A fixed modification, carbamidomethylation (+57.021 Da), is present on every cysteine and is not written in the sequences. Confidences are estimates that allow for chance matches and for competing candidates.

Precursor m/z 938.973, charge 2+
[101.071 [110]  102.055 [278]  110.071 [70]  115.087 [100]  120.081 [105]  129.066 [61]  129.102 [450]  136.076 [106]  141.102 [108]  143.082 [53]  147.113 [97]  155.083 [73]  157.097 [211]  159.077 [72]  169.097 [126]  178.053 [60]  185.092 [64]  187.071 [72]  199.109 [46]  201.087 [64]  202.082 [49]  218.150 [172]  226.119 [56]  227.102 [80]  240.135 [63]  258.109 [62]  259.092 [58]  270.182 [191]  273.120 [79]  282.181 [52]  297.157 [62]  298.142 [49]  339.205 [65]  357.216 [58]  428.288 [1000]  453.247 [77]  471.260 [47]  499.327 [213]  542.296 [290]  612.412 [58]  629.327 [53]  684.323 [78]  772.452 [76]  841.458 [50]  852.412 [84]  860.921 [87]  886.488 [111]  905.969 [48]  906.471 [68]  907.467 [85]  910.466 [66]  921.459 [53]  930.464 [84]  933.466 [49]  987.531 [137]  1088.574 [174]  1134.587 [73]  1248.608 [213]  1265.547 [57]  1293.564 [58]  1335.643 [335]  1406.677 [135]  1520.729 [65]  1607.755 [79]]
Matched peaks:
y1+ +K	147.113
y2+ +A	218.150
y4+ +PL	428.288
y5+ +A	499.327
y6+ +L	612.412
y8+ +NC	886.488
y9+ +T	987.531
y10+ +T	1088.574
y11+ +C	1248.608
y12+ +S	1335.643
y13+ +A	1406.677
y14+ +N	1520.729
y15+ +S	1607.755
y16++ +I	860.921
b1+ +[Carbamyl]-I	157.097
b2+ +I	270.182
b3+ +S	357.216
b4+ +N	471.260
b5+ +A	542.296
b6+ +S	629.327
y16-NH3++	852.412
b3-H2O+	339.205
b4-H2O+	453.247
a1+	129.102
precursor-NH3++	930.464
int(AP-CO)	141.102
int(AS)	159.077
int(AP)	169.097
int(SN)	202.082
int(SNA)	273.120
int(LAP)	282.181
Candidate: [Carbamyl]-IISNASCTTNCLAPLAK
ID confidence: high, 85%
Share of listed intensity explained: 67%
From protein: Glyceraldehyde-3-phosphate dehydrogenase (GAPDH, P04406)
Residues: 146-162
Taxon: Homo sapiens

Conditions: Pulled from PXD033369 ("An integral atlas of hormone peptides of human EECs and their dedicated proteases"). The sample was prepared from Homo sapiens. Conditions of this sample: genotype: CPE knockout. Enzyme: trypsin. Mass spectrometer: Orbitrap Exploris 480.